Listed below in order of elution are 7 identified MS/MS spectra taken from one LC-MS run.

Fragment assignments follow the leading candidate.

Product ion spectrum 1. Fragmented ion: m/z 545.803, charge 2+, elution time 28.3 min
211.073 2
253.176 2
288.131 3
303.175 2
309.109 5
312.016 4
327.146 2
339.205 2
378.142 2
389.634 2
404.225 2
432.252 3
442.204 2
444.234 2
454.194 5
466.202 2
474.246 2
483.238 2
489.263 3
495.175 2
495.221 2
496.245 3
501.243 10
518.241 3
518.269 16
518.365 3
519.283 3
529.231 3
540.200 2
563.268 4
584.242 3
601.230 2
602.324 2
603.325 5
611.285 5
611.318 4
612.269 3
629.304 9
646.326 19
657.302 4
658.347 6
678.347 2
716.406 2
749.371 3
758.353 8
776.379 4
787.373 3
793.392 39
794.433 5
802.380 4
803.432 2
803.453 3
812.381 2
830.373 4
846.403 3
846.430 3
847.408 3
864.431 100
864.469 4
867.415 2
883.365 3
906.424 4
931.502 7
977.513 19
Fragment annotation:
* 303.175 = y2
* 404.225 = y3
* 489.263 = y8^2
* 501.243 = y4-NH3
* 518.269 = y4
* 629.304 = y5-NH3
* 646.326 = y5
* 793.392 = y6
* 846.430 = y7-H2O
* 847.408 = y7-NH3
* 864.431 = y7
* 977.513 = y8
Putative peptide: IIAFQNTQR
Assignment confidence: confident, 99%
Also possible: nothing close
Elemental formula: C48H79N15O14
Intensity explained: 57%
Bonds covered: 7 of 8
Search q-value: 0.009
Order not fixed by the main ion series: Q8-R9

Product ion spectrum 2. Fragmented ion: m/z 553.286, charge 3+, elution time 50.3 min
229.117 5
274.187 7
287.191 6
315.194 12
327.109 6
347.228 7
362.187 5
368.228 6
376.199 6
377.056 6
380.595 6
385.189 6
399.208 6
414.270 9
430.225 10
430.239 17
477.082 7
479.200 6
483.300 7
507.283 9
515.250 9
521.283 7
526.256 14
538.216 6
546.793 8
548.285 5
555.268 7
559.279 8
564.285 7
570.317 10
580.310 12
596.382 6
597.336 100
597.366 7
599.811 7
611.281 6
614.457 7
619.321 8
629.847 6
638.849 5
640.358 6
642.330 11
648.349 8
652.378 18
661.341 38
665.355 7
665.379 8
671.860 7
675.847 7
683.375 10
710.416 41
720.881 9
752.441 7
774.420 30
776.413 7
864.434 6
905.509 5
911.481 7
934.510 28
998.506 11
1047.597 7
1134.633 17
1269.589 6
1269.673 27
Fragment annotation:
* 564.285 = y4
* 597.336 = y5-CH4SO
* 599.811 = y10^2
* 642.330 = b7-H2O
* 661.341 = y5
* 683.375 = b8-CH4SO
* 774.420 = y6
* 911.481 = y7
* 934.510 = y8-CH4SO
* 998.506 = y8
* 1047.597 = y9-CH4SO
* 1134.633 = y10-CH4SO
* 1269.673 = y11
Putative peptide: AM[Oxidation]VAASLSHLPLM[Oxidation]ER
Assignment confidence: confident, 99%
Also possible: nothing close
Elemental formula: C70H120N20O22S2
Intensity explained: 42%
Bonds covered: 7 of 14
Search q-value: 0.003
Order not fixed by the main ion series: A1-A4, S6-L7, L12-R15

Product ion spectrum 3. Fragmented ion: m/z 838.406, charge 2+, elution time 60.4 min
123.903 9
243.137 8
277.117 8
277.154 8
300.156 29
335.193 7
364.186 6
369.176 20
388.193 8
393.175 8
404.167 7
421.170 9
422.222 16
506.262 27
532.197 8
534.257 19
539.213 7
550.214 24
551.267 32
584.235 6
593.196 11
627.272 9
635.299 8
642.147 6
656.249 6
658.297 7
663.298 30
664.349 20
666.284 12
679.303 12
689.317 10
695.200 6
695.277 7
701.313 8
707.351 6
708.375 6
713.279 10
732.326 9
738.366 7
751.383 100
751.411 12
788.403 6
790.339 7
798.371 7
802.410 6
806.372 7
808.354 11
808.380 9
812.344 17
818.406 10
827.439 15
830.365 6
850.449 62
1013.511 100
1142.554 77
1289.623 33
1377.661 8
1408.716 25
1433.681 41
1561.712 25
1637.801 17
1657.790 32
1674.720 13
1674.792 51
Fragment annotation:
* 243.137 = b2
* 277.117 = int FE
* 300.156 = b3
* 335.193 = y3
* 369.176 = b4-H2O
* 421.170 = int EGSF
* 422.222 = y4
* 506.262 = a5
* 534.257 = b5
* 551.267 = y5
* 635.299 = a6
* 663.298 = b6
* 664.349 = y6
* 751.383 = y7
* 808.354 = b7-H2O
* 850.449 = y8
* 1013.511 = y9
* 1142.554 = y10
* 1289.623 = y11
* 1433.681 = y13
Putative peptide: LEGSFEYVSIESSTK
Assignment confidence: confident, 99%
Also possible: nothing close
Elemental formula: C74H114N16O28
Intensity explained: 57%
Bonds covered: 11 of 14
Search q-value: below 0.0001
Order not fixed by the main ion series: L1-E2, S13-K15

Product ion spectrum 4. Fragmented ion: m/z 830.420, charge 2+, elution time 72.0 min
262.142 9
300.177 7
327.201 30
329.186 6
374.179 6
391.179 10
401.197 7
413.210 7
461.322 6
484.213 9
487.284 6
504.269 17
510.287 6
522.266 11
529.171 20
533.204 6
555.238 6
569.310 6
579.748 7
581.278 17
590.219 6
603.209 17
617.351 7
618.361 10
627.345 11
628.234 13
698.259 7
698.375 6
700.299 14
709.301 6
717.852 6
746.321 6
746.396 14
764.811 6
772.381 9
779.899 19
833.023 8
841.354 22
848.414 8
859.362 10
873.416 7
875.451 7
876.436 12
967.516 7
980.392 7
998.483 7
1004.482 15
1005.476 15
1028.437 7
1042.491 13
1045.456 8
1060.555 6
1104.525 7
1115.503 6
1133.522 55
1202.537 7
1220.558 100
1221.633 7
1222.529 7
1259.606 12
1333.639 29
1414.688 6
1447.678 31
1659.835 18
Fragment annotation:
* 262.142 = y2
* 327.201 = b3
* 391.179 = y3
* 504.269 = y4
* 510.287 = b5-NH3
* 617.351 = y5
* 746.396 = y6
* 772.381 = y13-NH3^2
* 1004.482 = y8
* 1115.503 = y9-H2O
* 1133.522 = y9
* 1202.537 = y10-H2O
* 1220.558 = y10
* 1333.639 = y11
* 1447.678 = y12
* 1659.835 = parent
Putative peptide: VINLSEEEEILEDK
Assignment confidence: confident, 99%
Also possible: nothing close
Elemental formula: C71H118N16O29
Intensity explained: 45%
Bonds covered: 10 of 13
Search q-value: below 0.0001
Order not fixed by the main ion series: V1-I2, D13-K14

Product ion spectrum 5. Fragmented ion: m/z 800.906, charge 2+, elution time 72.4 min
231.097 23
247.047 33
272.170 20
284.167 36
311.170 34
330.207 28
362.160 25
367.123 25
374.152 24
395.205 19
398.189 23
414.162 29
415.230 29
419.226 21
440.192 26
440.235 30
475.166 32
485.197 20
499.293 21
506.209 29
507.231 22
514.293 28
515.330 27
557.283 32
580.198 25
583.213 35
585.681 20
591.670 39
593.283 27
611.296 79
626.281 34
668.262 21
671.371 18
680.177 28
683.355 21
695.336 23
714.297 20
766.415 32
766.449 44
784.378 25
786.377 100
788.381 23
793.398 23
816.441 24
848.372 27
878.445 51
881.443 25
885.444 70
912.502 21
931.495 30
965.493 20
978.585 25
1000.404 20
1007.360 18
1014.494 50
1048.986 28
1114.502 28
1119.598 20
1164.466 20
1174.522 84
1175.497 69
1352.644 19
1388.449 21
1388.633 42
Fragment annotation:
* 395.205 = y3
* 786.377 = y6
* 885.444 = y7
* 1014.494 = y8
* 1174.522 = y9
* 1388.633 = y11
Putative peptide: VLTLC[Carbamidomethyl]EVEVYGYR
Assignment confidence: confident, 99%
Also possible: nothing close
Elemental formula: C72H113N17O22S
Intensity explained: 18%
Bonds covered: 6 of 12
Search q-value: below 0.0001
Order not fixed by the main ion series: V1-L2, T3-L4, E8-Y10, G11-R13

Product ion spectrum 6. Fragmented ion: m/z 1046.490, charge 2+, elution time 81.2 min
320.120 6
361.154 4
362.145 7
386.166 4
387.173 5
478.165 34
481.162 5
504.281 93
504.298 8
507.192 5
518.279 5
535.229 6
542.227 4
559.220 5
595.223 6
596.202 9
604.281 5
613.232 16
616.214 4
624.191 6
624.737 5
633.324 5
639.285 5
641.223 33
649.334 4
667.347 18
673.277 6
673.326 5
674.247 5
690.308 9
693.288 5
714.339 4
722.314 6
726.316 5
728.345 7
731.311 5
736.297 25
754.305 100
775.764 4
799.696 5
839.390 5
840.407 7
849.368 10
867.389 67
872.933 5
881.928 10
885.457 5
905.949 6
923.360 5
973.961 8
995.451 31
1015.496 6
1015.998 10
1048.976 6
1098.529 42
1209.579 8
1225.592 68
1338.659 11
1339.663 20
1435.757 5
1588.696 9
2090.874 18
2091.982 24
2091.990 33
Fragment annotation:
* 478.165 = b4
* 504.281 = y4
* 613.232 = a5
* 624.191 = b5-NH3
* 641.223 = b5
* 667.347 = y5
* 690.308 = b6-CH4SO
* 726.316 = a6
* 736.297 = b6-H2O
* 754.305 = b6
* 839.390 = a7
* 849.368 = b7-H2O
* 867.389 = b7
* 885.457 = y7
* 995.451 = b8
* 1225.592 = y10
* 1338.659 = y11
* 1588.696 = b13
* 2091.982 = parent
Putative peptide: DSQM[Oxidation]YLIQPDAFYPPYK
Assignment confidence: confident, 99%
Also possible: nothing close
Elemental formula: C98H138N20O29S
Intensity explained: 62%
Bonds covered: 8 of 16
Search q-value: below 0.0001
Order not fixed by the main ion series: D1-M4, P9-D10, A11-F12, P14-K17

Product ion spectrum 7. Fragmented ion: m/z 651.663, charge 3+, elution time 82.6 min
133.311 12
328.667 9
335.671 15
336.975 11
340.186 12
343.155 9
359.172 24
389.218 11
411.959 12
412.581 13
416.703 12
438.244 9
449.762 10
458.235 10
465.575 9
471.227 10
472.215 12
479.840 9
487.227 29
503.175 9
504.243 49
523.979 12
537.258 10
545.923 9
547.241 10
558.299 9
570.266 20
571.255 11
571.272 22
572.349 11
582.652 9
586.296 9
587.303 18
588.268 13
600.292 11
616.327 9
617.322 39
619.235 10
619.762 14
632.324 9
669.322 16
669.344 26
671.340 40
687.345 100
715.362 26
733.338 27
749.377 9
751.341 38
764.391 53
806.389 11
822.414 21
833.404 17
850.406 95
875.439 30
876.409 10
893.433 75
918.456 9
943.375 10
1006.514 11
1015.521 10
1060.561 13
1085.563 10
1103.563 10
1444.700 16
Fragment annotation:
* 340.186 = int PIE
* 359.172 = int PGFG
* 389.218 = y3
* 458.235 = b5
* 487.227 = int PGFGQ
* 504.243 = y4
* 558.299 = a6
* 586.296 = b6
* 600.292 = y5-NH3
* 617.322 = y5
* 669.344 = b7-H2O
* 687.345 = b7
* 715.362 = int PIEFLD
* 764.391 = y6
* 822.414 = a8
* 850.406 = b8
* 875.439 = y7-H2O
* 876.409 = y7-NH3
* 893.433 = y7
* 918.456 = y16-H2O^2
* 1006.514 = y8
* 1060.561 = b10
* 1085.563 = y9-H2O
* 1103.563 = y9
Putative peptide: VPGFGQTYPIEFLDQNK
Assignment confidence: confident, 99%
Also possible: nothing close
Elemental formula: C91H133N21O27
Intensity explained: 56%
Bonds covered: 10 of 16
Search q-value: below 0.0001
Order not fixed by the main ion series: V1-G5, Q15-K17

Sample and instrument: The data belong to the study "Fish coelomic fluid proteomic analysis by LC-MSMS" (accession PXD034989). Whole fluids stacked on NuPAGE gel and in-gel trypsin digested; HPLC fractions digested in solution. nanoLC on Aurora C18 column with 120 min (fluids) or 40 min (fractions) gradient, timsTOF Pro PASEF DDA. Protease for the digest: trypsin. For these measurements the instrument was timsTOF Pro.